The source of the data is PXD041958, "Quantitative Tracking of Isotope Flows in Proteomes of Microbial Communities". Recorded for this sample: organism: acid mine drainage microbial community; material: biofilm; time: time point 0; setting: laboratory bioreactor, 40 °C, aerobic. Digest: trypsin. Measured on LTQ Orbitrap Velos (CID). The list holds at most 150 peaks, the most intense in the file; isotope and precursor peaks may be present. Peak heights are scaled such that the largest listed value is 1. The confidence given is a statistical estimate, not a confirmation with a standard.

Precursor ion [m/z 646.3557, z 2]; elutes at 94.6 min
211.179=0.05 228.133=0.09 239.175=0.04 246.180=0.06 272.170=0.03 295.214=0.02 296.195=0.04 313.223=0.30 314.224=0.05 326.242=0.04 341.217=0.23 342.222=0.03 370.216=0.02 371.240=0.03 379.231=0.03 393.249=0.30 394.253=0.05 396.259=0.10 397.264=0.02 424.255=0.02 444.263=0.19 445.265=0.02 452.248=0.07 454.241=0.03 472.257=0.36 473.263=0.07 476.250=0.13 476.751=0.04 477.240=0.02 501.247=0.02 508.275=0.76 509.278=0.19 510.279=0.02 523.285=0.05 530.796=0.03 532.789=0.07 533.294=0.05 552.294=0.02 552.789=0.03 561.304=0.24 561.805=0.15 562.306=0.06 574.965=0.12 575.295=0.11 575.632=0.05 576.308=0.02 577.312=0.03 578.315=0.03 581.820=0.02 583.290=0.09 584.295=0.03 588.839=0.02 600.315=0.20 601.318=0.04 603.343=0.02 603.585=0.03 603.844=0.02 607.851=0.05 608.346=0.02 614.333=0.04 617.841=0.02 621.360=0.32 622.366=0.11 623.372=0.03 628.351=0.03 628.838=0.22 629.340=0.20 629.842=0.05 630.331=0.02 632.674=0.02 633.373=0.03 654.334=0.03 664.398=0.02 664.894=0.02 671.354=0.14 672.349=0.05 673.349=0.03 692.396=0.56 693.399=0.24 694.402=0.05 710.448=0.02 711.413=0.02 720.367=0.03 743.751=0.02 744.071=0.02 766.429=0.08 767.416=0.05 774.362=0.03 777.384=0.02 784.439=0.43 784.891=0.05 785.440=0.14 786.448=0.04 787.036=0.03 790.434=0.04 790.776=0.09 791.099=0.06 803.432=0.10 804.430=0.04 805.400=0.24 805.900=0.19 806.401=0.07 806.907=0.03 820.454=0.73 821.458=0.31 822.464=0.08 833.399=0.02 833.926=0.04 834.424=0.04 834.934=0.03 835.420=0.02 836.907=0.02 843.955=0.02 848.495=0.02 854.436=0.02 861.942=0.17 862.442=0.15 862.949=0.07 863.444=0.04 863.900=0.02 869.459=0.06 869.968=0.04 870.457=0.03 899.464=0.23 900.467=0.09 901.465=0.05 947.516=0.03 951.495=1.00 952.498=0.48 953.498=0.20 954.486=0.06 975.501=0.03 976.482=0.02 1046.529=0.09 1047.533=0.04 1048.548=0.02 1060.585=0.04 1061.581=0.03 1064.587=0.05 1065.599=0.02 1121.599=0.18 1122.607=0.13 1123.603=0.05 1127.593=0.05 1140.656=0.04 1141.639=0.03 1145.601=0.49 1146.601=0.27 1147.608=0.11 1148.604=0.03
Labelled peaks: 246.18 y2; 393.25 y3; 508.28 y4; 621.36 y5; 692.40 y6; 820.45 y7; 951.50 y8; 476.25 y8++; 1064.59 y9; 532.79 y9++; 1121.60 y10; 561.30 y10++; 617.84 y11++; 228.13 b3; 341.22 b4; 472.26 b5; 600.32 b6; 671.35 b7; 784.44 b8; 899.46 b9; 1046.53 b10; 1145.60 b11; 603.34 y5-H2O; 803.43 y7-NH3; 552.29 y10-H2O++; 552.79 y10-NH3++; 583.29 b6-NH3; 766.43 b8-H2O; 767.42 b8-NH3; 1127.59 b11-H2O; 313.22 a4; 444.26 a5; 314.22 a4 13C; 342.22 b4 13C; 394.25 y3 13C; 445.27 a5 13C; 473.26 b5 13C; 476.75 y8++ 13C; 509.28 y4 13C; 510.28 y4 13C2; 533.29 y9++ 13C; 561.81 y10++ 13C; 562.31 y10++ 13C2; 584.30 b6-NH3 13C; 601.32 b6 13C; 622.37 y5 13C; 623.37 y5 13C2; 693.40 y6 13C; 694.40 y6 13C2; 785.44 b8 13C; 786.45 b8 13C2; 804.43 y7-NH3 13C; 821.46 y7 13C; 822.46 y7 13C2; 900.47 b9 13C; 901.47 b9 13C2; 952.50 y8 13C; 953.50 y8 13C2; 1047.53 b10 13C; 1065.60 y9 13C; 1122.61 y10 13C; 1123.60 y10 13C2; 1146.60 b11 13C; 1147.61 b11 13C2; 1148.60 b11 13C3
Call: GIGLMQAIDFVK
Reliability: favoured
Runners-up: GLGLMQAIDFVK [outside chance]